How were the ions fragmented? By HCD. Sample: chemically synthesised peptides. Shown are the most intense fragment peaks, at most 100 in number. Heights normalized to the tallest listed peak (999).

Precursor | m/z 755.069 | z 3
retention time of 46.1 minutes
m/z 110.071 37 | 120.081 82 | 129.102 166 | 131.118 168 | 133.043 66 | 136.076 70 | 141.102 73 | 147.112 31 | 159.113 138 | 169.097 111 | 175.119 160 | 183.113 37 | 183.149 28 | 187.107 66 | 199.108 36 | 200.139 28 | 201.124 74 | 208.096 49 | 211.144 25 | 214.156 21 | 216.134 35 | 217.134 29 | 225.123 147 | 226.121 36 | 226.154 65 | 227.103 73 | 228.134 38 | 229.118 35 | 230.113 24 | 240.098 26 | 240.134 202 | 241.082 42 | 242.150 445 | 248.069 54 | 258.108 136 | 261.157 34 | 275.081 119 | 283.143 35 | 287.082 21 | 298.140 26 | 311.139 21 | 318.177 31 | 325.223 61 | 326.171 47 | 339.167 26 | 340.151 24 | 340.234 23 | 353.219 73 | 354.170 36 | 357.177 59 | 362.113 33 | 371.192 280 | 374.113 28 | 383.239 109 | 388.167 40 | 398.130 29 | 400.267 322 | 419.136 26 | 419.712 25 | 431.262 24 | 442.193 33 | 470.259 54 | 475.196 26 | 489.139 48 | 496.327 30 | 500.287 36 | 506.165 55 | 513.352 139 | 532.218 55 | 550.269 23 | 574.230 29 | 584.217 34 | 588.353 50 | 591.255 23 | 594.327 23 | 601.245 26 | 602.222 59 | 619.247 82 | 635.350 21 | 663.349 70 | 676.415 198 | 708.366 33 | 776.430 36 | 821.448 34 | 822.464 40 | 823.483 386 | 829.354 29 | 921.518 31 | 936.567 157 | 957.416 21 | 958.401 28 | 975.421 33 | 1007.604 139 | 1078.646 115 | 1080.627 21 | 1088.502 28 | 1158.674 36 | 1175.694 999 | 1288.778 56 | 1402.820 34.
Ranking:
* IQEVSGSC[Carbamidomethyl]NLPAAIFYLPKR	confident, 99%
PTMs: carbamidomethylation on C8 | Explained intensity: 76% | Bond coverage: 14 of 19 | Residues the ladder does not order: I1-Q2, S5-C8, P18-K19
Annotated peaks:
120.081	immonium F
133.043	immonium C(cam)
136.076	immonium Y
141.102	internal PA-CO
159.113	internal VS-CO
169.097	internal PA
175.119	y1
183.149	internal LP-CO
187.107	internal VS
200.139	internal NL-CO
201.124	internal EV-CO
211.144	internal LP
214.156	a2
225.123	b2-NH3
226.154	internal PK
228.134	internal NL
229.118	internal EV
230.113	internal QE-CO
240.098	internal QE-H2O
240.134	internal PAA
242.150	b2
248.069	internal SC[Carbamidomethyl]
258.108	internal QE
275.081	internal C[Carbamidomethyl]N
283.143	internal FY-CO
311.139	internal FY
339.167	internal QEV-H2O
353.219	internal LPAA
354.170	b3-NH3
357.177	internal QEV
362.113	internal SC[Carbamidomethyl]N
371.192	b3
383.239	y3-NH3
388.167	internal C[Carbamidomethyl]NL
400.267	y3
419.136	internal GSC[Carbamidomethyl]N
470.259	b4
475.196	internal SC[Carbamidomethyl]NL
496.327	y4-NH3
500.287	internal PAAIF
513.352	y4
588.353	y10²⁺
663.349	internal PAAIFY
676.415	y5
823.483	y6
936.567	y7
957.416	b9-H2O
958.401	b9-NH3
975.421	b9
1007.604	y8
1078.646	y9
1088.502	b10
1158.674	y10-NH3
1175.694	y10
1288.778	y11
1402.820	y12